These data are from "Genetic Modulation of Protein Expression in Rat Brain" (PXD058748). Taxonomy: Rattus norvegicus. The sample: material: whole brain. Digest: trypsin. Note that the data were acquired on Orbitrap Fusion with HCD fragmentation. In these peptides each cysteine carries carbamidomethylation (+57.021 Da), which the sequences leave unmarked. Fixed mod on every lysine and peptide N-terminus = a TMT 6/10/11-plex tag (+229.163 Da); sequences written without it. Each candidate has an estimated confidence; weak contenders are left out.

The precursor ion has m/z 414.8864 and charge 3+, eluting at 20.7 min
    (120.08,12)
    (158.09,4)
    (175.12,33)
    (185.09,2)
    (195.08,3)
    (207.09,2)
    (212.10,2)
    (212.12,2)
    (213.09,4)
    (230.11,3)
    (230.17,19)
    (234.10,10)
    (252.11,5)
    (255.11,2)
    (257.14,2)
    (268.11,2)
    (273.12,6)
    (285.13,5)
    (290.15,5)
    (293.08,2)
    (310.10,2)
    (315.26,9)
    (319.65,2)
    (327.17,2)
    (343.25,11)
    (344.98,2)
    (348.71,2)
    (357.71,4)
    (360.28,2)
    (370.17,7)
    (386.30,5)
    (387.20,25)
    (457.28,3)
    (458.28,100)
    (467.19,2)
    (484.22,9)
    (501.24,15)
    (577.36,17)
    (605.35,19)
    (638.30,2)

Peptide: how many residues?
A total of 8 residues.

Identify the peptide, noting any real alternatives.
{"IDFHNPDR": "99%"}

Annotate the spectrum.
458.28 = b2, 175.12 = y1, 387.20 = y3, 605.35 = b3, 230.17 = cleaved tag, 577.36 = a3, 501.24 = y4, 120.08 = imm. F, 343.25 = b1, 315.26 = a1, 484.22 = y4-NH3, 370.17 = y3-NH3, 273.12 = y2-NH3, 252.11 = internal HN, 290.15 = y2, 285.13 = internal FH, 158.09 = y1-NH3, 213.09 = internal PD, 319.65 = y5++, 257.14 = internal FH-CO, 638.30 = y5, 185.09 = internal PD-CO, 212.10 = internal NP

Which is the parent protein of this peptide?
Guanine nucleotide-binding protein G(z) subunit alpha (Gnaz, P19627), residues 93 to 100.

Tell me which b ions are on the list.
b1, b2 and b3.

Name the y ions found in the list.
y1, y2, y3, y4 and y5.